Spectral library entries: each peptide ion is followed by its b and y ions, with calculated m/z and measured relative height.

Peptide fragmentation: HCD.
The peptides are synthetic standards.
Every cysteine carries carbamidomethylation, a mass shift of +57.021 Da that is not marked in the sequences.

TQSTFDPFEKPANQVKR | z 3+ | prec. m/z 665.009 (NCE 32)
1428.759(0.010) y12
1313.732(0.080) y11
1216.680(0.030) y10
1069.611(0.060) y9
940.569(0.120) y8
882.457(0.500) y15++
838.941(0.100) y14++
812.474(0.670) y7
788.418(0.090) y13++
714.883(0.120) y12++
680.289(0.010) b6
657.370(1.000) y11++
644.384(0.030) y5
608.844(0.040) y10++
535.309(0.030) y9++
530.341(0.020) y4
470.788(0.070) y8++
406.741(0.070) y7++
402.282(0.020) y3
317.146(0.060) b3
303.214(0.020) y2
230.114(0.460) b2
175.119(0.110) y1

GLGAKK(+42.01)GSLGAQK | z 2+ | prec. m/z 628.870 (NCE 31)
1110.627(0.180) b12
1086.627(0.260) y11
1029.605(0.100) y10
982.568(0.300) b11
958.568(0.400) y9
911.531(0.120) b10
854.509(0.160) b9
830.473(0.840) y8
741.425(0.100) b8
660.367(0.870) y7
654.393(0.100) b7
603.346(0.130) y6
600.359(0.170) y12++
597.372(0.310) b6
555.817(0.020) b12++
543.817(1.000) y11++
516.314(0.120) y5
515.306(0.240) y10++
491.788(0.040) b11++
479.788(0.350) y9++
456.269(0.080) b10++
427.266(0.160) b5
415.740(0.010) y8++
403.230(0.280) y4
346.208(0.120) y3
299.171(0.210) b4
275.171(0.190) y2
228.134(0.360) b3
171.113(0.270) b2
147.113(0.310) y1

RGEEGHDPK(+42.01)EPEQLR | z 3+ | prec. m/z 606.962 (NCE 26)
1177.523(0.030) b10
1153.585(0.040) y9
1038.558(0.370) y8
941.505(0.050) y7
803.379(0.020) y13++
781.322(0.560) b7
771.400(0.210) y6
766.342(0.010) b13++
702.313(0.020) b12++
674.336(0.050) y11++
666.295(0.180) b6
642.357(0.520) y5
589.265(0.550) b10++
577.296(0.140) y9++
529.237(0.040) b5
524.744(0.270) b9++
519.783(1.000) y8++
472.215(0.050) b4
439.691(0.010) b8++
416.262(0.020) y3
391.165(0.640) b7++
343.172(0.010) b3
333.651(0.140) b6++
321.682(0.060) y5++
175.119(0.020) y1

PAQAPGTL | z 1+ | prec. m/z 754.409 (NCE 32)
623.315(0.040) b7
586.320(0.010) y6
522.267(0.020) b6
465.246(0.050) b5
458.261(0.230) y5
387.224(0.740) y4
368.193(0.700) b4
297.156(1.000) b3
290.171(0.030) y3
233.150(0.070) y2
169.097(0.100) b2

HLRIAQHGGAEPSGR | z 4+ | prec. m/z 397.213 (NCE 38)
730.348(0.020) y8
719.431(0.430) b6
673.326(0.030) y7
616.305(0.020) y6
591.373(0.130) b5
545.268(0.040) y5
521.289(0.060) b10++
520.335(0.020) b4
485.770(0.500) b9++
457.259(0.350) b8++
428.749(0.140) b7++
416.225(1.000) y4
407.251(0.080) b3
360.219(0.360) b6++
324.182(0.310) b9+++
319.172(0.630) y3
305.175(0.350) b8+++
296.190(0.070) b5++
286.168(0.470) b7+++
251.150(0.100) b2
232.140(0.140) y2
208.616(0.180) y4++
204.129(0.040) b3++
175.119(0.530) y1

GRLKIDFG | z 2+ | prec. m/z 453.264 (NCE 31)
683.420(1.000) b6
568.393(0.424) b5
455.309(0.457) b4
424.753(0.054) y7++
415.748(0.326) b7++
342.214(0.533) b6++
338.135(0.043) y3
327.214(0.098) b3
284.700(0.065) b5++
223.108(0.565) y2
214.130(0.109) b2

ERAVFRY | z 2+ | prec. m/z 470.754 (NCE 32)
655.356(0.740) y5
603.325(0.310) b5
584.319(0.250) y4
485.251(0.410) y3
456.257(0.320) b4
406.232(1.000) y6++
380.217(0.800) b6++
357.188(0.050) b3
338.182(0.080) y2
286.151(0.160) b2
182.081(0.270) y1

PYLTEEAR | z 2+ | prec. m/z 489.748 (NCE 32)
881.436(0.620) y7
718.373(1.000) y6
605.289(0.540) y5
504.241(0.100) y4
375.199(0.080) y3
374.207(0.060) b3
261.123(0.470) b2
246.156(0.170) y2
175.119(0.060) y1

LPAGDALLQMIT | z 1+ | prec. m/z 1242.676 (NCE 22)
1129.592(0.020) y11
1123.618(1.000) b11
1032.539(0.020) y10
1010.534(0.530) b10
961.502(0.030) y9
879.493(0.320) b9
789.454(0.020) y7
751.435(0.240) b8
638.351(0.170) b7
525.267(0.050) b6